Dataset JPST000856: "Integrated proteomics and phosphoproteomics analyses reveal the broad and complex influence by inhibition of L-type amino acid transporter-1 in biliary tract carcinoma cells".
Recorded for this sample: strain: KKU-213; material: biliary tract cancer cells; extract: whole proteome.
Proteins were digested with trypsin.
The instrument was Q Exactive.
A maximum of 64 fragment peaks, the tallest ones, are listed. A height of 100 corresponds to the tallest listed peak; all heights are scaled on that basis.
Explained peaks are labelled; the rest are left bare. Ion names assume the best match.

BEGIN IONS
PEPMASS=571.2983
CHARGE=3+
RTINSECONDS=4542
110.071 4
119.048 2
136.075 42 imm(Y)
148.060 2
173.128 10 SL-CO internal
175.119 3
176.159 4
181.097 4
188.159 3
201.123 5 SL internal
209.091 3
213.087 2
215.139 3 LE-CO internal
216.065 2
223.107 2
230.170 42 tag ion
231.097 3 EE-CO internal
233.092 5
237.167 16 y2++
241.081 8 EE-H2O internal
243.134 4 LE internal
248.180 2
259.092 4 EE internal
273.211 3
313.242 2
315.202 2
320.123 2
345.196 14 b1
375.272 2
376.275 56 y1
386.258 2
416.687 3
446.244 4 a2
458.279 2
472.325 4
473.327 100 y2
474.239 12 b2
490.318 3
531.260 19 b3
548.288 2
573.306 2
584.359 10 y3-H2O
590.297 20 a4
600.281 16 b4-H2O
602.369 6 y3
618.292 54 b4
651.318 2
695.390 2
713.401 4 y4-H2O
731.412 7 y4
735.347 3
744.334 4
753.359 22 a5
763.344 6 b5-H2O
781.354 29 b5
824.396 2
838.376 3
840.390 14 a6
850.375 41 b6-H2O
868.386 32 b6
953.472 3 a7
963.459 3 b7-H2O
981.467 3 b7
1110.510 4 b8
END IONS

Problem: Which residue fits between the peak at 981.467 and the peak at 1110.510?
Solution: The step is 129.043; glutamate (E) has residue mass 129.043 and matches it.

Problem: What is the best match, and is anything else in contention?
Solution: {"[+229.1629]-DEGSYSLEEPK[+229.1629]": 0.99}

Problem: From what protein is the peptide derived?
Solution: Syndecan-1 (SDC1, P18827), residues 282 to 292.

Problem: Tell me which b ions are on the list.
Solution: b1, b2, b3, b4, b5, b6, b7 and b8.

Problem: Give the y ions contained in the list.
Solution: y1, y2, y3 and y4.